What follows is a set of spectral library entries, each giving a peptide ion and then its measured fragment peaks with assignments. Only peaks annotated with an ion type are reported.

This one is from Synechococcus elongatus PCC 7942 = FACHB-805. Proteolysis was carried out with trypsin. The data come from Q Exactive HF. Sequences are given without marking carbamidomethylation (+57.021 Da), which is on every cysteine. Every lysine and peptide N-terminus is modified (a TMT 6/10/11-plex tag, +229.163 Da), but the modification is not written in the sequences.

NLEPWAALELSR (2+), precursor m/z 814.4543
	230.170 100 <whole tag>
	175.119 55 <y1>
	344.213 45 <b1>
	586.340 42 <b3>
	1042.569 34 <y9>
	457.297 22 <b2>
	159.092 17 <imm(W)>
	158.093 16 <y1-NH3>
	429.302 16 <a2>
	375.235 13 <y3>
	558.345 12 <a3>
	355.176 12 <int. PWA>
	316.218 12 <a1>
	1011.547 10 <b7>
	112.087 9 <imm(R-NH3)>
	426.214 8 <int. PWAA>
	940.510 7 <b6>
	245.124 7 <y2-NH3>
	869.472 6 <b5>
	668.340 5 <int. PWAALE>
	1171.611 5 <y10>
	683.393 5 <b4>
	262.151 5 <y2>
Match confidence: very high, 99%

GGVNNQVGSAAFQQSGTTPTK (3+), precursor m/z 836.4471
	574.376 100 <y3>
	799.426 48 <b6>
	120.081 30 <imm(F)>
	376.276 29 <y1>
	898.495 24 <b7>
	230.170 23 <whole tag>
	920.525 23 <y7>
	675.424 21 <y4>
	833.493 20 <y6>
	1184.623 20 <b11>
	443.282 19 <b3>
	1113.586 16 <b10>
	557.325 16 <b4>
	671.368 15 <b5>
	276.135 13 <int. FQ>
	1042.548 13 <b9>
	477.324 11 <y2>
	955.516 9 <b8>
	776.472 9 <y5>
	771.431 9 <a6>
	1331.693 8 <b12>
	344.213 8 <b2>
	198.088 8 <int. QS-H2O>
	216.098 7 <int. QS>
	1048.584 7 <y8>
	257.125 6 <int. QQ>
	870.500 6 <a7>
	287.692 6 <y3^2>
	271.140 6 <int. GVN>
	191.118 5 <int. AF-CO>
	287.135 5 <int. GSAA>
	902.515 5 <y7-H2O>
	1024.538 5 <b9-H2O>
	1014.553 5 <a9>
	1031.560 5 <y8-NH3>
	415.287 4 <a3>
	1095.574 4 <b10-H2O>
	219.113 4 <int. AF>
	1085.590 4 <a10>
	815.482 4 <y6-H2O>
Match confidence: very high, 99%

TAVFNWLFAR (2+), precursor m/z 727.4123
	120.081 100 <imm(F)>
	175.119 58 <y1>
	230.171 55 <whole tag>
	159.092 25 <imm(W)>
	762.435 22 <b5>
	501.324 14 <b3>
	158.093 12 <y1-NH3>
	402.256 12 <b2>
	331.219 10 <b1>
	948.513 10 <b6>
	648.392 8 <b4>
	112.087 8 <imm(R-NH3)>
	303.223 6 <a1>
	1123.607 6 <y9>
Match confidence: very high, 99%

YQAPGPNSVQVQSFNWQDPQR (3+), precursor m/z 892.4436
	400.230 100 <y3>
	592.329 73 <b3>
	521.293 34 <b2>
	230.170 31 <whole tag>
	746.404 30 <b5>
	175.119 29 <y1>
	564.335 14 <a3>
	366.178 12 <int. PGPN>
	1177.539 12 <y9>
	383.204 11 <y3-NH3>
	393.234 11 <b1>
	120.081 10 <imm(F)>
	212.103 10 <int. PN>
	1044.532 10 <b8>
	228.135 9 <int. VQ>
	1026.521 8 <b8-H2O>
	1143.600 8 <b9>
	1305.598 8 <y10>
	281.125 8 <int. PNS-H2O>
	226.119 7 <int. PQ>
	943.438 7 <y7>
	829.396 7 <y6>
	1090.507 7 <y8>
	957.499 6 <b7>
	515.258 6 <y4>
	200.140 6 <int. VQ-CO>
	643.317 6 <y5>
	1404.666 5 <y11>
	299.135 5 <int. PNS>
	453.209 5 <int. PGPNS>
	1271.658 5 <b10>
	136.076 5 <imm(Y)>
	689.381 4 <b4>
	1288.575 4 <y10-NH3>
	493.297 4 <a2>
	382.220 4 <y3-H2O>
	159.092 4 <imm(W)>
	155.082 4 <int. PG>
	1115.606 3 <a9>
Match confidence: very high, 99%

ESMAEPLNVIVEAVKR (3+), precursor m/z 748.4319
	777.366 100 <b5>
	230.171 83 <whole tag>
	175.119 47 <y1>
	325.187 33 <int. PLN>
	648.323 31 <b4>
	930.594 28 <y6>
	183.150 25 <int. PL-CO>
	1043.678 24 <y7>
	733.967 21 <y11^2>
	577.286 20 <b3>
	359.213 18 <b1>
	1466.928 17 <y11>
	211.144 16 <int. PL>
	1101.546 15 <b8>
	351.745 15 <y4^2>
	446.245 14 <b2>
	831.526 14 <y5>
	987.503 13 <b7>
	702.483 12 <y4>
	331.219 12 <a1>
	1256.790 11 <y9>
	227.103 9 <int. EP>
	1142.747 9 <y8>
	913.568 8 <y6-NH3>
	201.087 8 <int. AE>
	158.093 8 <y1-NH3>
	424.256 8 <int. PLNV>
	814.500 6 <y5-NH3>
	416.270 6 <y5^2>
	549.291 6 <a3>
	515.351 6 <y2-NH3>
	298.140 6 <int. AEP>
	1200.615 6 <b9>
	186.124 6 <int. NV-CO>
	628.898 6 <y9^2>
	742.759 5 <precursor-NH3^3>
	199.108 5 <int. EP-CO>
	522.343 5 <y7^2>
	214.119 5 <int. NV>
	112.088 5 <imm(R-NH3)>
	685.456 5 <y4-NH3>
	1026.653 5 <y7-NH3>
Match confidence: very high, 99%